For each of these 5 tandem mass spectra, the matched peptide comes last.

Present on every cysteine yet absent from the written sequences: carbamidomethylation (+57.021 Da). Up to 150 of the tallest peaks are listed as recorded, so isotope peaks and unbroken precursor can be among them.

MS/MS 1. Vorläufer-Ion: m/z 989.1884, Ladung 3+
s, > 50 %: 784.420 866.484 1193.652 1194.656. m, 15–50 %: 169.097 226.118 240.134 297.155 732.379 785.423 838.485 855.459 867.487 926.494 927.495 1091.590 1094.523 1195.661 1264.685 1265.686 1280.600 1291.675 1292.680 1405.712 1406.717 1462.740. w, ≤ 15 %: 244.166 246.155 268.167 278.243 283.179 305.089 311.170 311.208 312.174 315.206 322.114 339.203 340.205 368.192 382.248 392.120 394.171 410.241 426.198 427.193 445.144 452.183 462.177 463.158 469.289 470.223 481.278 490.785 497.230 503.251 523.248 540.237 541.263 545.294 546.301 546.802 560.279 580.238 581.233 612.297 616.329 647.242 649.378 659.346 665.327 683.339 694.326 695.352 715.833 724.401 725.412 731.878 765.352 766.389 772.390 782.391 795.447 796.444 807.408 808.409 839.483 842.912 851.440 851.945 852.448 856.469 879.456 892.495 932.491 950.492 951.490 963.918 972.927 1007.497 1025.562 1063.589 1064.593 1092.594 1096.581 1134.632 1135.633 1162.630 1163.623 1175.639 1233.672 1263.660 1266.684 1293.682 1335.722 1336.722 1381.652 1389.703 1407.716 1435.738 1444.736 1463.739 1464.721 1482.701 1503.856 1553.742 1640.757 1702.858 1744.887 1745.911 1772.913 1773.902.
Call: ALQRPSAAAPQAENGPAAAPAVAAPAATEAPK, 99%
Mods: none | Cleavages seen: 20 of 31 | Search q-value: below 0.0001
Fragment matches: 244.166 (y2) | 315.206 (y3) | 545.294 (y5) | 616.329 (y6) | 784.420 (y8) | 855.459 (y9) | 926.494 (y10) | 1025.562 (y11) | 1193.652 (y13) | 1264.685 (y14) | 1335.722 (y15) | 469.289 (b4) | 724.401 (b7) | 795.447 (b8) | 866.484 (b9) | 1091.590 (b11) | 1162.630 (b12) | 1291.675 (b13) | 1405.712 (b14) | 1462.740 (b15) | 731.878 (b15^2) | 851.440 (b18^2) | 1772.913 (b19) | 1444.736 (b15-H2O) | 807.408 (b17-NH3^2) | 842.912 (b18-NH3^2) | 838.485 (a9) | 1134.632 (a12) | 169.097 (internal AP) | 226.118 (internal PQ) | 240.134 (internal AAP) | 268.167 (internal PAV) | 297.155 (internal APQ) | 311.170 (internal AAAP) | 339.203 (internal APAV) | 368.192 (internal AAPQ) | 410.241 (internal PAVAA) | 426.198 (internal PQAE) | 470.223 (internal PAATE) | 540.237 (internal PQAEN) | 541.263 (internal PAATEA) | 312.174 (internal AAAP+i) | 340.205 (internal APAV+i) | 546.301 (y5+i) | 732.379 (b15^2+i) | 785.423 (y8+i) | 796.444 (b8+i) | 839.483 (a9+i) | 851.945 (b18^2+i) | 852.448 (b18^2+2i) | 856.469 (y9+i) | 867.487 (b9+i) | 927.495 (y10+i) | 1092.594 (b11+i) | 1135.633 (a12+i) | 1163.623 (b12+i) | 1194.656 (y13+i) | 1195.661 (y13+2i) | 1265.686 (y14+i) | 1266.684 (y14+2i) | 1292.680 (b13+i) | 1293.682 (b13+2i) | 1336.722 (y15+i) | 1406.717 (b14+i) | 1407.716 (b14+2i) | 1463.739 (b15+i) | 1773.902 (b19+i)

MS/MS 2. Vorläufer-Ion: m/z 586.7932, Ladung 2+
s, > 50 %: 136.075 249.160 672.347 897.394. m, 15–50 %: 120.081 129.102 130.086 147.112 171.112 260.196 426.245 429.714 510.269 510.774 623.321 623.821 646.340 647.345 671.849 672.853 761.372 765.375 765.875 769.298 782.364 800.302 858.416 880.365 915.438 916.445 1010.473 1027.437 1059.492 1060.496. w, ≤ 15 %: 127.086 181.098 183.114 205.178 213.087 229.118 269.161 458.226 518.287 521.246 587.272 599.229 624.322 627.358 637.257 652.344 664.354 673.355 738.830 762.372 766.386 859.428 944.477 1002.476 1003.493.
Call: LGSGPDGAEEIK, 99%
Mods: none | Cleavages seen: 9 of 11 | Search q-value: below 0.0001
Fragment matches: 147.112 (y1) | 260.196 (y2) | 518.287 (y4) | 646.340 (y6) | 761.372 (y7) | 858.416 (y8) | 429.714 (y8^2) | 915.438 (y9) | 458.226 (y9^2) | 1002.476 (y10) | 1059.492 (y11) | 171.112 (b2) | 129.102 (y1-H2O) | 130.086 (y1-NH3) | 521.246 (y11-H2O^2) | 599.229 (internal PDGAEE) | 647.345 (y6+i) | 762.372 (y7+i) | 916.445 (y9+i) | 1060.496 (y11+i)

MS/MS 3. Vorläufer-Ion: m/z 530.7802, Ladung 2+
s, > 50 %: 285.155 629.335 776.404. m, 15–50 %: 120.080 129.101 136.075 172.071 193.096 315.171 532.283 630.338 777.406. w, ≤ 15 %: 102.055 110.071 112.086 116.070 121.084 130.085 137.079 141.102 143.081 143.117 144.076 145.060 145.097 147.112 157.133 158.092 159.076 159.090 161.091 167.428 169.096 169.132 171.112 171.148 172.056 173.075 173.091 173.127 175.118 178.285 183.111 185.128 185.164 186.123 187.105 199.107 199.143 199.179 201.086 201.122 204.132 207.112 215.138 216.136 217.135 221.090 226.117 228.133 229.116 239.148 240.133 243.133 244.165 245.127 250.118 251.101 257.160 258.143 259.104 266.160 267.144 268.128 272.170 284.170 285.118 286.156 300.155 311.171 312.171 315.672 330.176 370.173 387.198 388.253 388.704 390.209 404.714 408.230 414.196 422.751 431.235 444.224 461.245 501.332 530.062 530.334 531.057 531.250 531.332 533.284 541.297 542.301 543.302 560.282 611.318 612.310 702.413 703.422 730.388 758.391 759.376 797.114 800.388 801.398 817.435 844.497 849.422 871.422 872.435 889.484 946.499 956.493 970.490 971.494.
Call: NGIFPAAAGSR, 99%
Mods: none | Cleavages seen: 7 of 10 | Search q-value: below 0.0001
Fragment matches: 175.118 (y1) | 390.209 (y4) | 461.245 (y5) | 629.335 (y7) | 315.171 (y7^2) | 776.404 (y8) | 388.704 (y8^2) | 889.484 (y9) | 946.499 (y10) | 172.071 (b2) | 285.155 (b3) | 158.092 (y1-NH3) | 611.318 (y7-H2O) | 612.310 (y7-NH3) | 758.391 (y8-H2O) | 759.376 (y8-NH3) | 267.144 (b3-H2O) | 268.128 (b3-NH3) | 144.076 (a2) | 257.160 (a3) | 141.102 (internal PA-CO) | 143.081 (internal AA) | 143.117 (internal GI-CO) | 145.060 (internal GS) | 169.096 (internal PA) | 171.112 (internal GI) | 217.135 (internal FP-CO) | 240.133 (internal PAA) | 245.127 (internal FP) | 311.171 (internal PAAA) | 112.086 (imm(R-NH3)) | 120.080 (imm(F)) | 121.084 (imm(F)+i) | 173.075 (b2+i) | 286.156 (b3+i) | 312.171 (internal PAAA+i) | 315.672 (y7^2+i) | 630.338 (y7+i) | 777.406 (y8+i)

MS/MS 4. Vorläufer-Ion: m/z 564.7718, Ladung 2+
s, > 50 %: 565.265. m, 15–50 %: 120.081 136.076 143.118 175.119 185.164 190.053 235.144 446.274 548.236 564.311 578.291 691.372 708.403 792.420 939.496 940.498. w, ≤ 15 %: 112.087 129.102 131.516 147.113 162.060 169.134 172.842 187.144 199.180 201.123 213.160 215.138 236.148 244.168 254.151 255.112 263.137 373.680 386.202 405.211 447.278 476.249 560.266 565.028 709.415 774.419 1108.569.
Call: (ac)-M(ox)FTLSQTSR, 99%
Mods: acetylation on the N-terminus and oxidation on M1 | Cleavages seen: 5 of 8 | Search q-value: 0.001
Fragment matches: 175.119 (y1) | 578.291 (y5) | 691.372 (y6) | 792.420 (y7) | 939.496 (y8) | 190.053 (b1) | 774.419 (y7-H2O) | 162.060 (a1) | 112.087 (imm(R-NH3)) | 120.081 (imm(F)) | 940.498 (y8+i)

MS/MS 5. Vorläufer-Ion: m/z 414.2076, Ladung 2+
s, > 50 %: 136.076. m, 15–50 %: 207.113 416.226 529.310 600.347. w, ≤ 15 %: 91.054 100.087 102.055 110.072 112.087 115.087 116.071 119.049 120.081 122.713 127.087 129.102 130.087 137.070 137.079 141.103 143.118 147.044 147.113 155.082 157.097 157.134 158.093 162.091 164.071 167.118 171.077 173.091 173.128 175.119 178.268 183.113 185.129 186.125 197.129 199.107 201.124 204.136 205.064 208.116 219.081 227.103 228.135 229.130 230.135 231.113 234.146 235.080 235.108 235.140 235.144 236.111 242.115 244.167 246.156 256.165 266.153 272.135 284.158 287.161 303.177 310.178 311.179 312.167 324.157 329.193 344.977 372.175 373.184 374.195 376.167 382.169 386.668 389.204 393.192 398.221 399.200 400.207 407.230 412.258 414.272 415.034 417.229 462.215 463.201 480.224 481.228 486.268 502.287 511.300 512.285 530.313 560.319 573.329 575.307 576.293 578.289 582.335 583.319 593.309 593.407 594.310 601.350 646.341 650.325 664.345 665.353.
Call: YAISM(ox)AR, 99%
Mods: oxidation on M5 | Cleavages seen: 6 of 6 | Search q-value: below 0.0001
Fragment matches: 175.119 (y1) | 246.156 (y2) | 393.192 (y3) | 480.224 (y4) | 593.309 (y5) | 664.345 (y6) | 235.108 (b2) | 158.093 (y1-NH3) | 229.130 (y2-NH3) | 329.193 (y3-CH4SO) | 376.167 (y3-NH3) | 416.226 (y4-CH4SO) | 462.215 (y4-H2O) | 463.201 (y4-NH3) | 529.310 (y5-CH4SO) | 600.347 (y6-CH4SO) | 207.113 (a2) | 157.134 (internal AI-CO) | 173.128 (internal IS-CO) | 183.113 (internal IS-H2O) | 185.129 (internal AI) | 201.124 (internal IS) | 219.081 (internal M(ox)A) | 112.087 (imm(R-NH3)) | 136.076 (imm(Y)) | 137.079 (imm(Y)+i) | 208.116 (a2+i) | 230.135 (y2-NH3+i) | 236.111 (b2+i) | 417.229 (y4-CH4SO+i) | 481.228 (y4+i) | 530.313 (y5-CH4SO+i) | 594.310 (y5+i) | 601.350 (y6-CH4SO+i) | 665.353 (y6+i)

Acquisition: The sample material stems from Homo sapiens. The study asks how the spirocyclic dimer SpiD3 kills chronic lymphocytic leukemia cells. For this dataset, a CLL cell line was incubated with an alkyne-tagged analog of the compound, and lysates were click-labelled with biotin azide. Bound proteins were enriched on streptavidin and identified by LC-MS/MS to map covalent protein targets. Sample details: strain: OSU-CLL; material: cells; treatment: alkyne-tagged analog 19; time: 2 h; extract: click-chemistry biotin azide streptavidin pull-down, tryptic digest. Digest: trypsin. The fragmentation method was HCD, and the measurements were made on Orbitrap Fusion Lumos.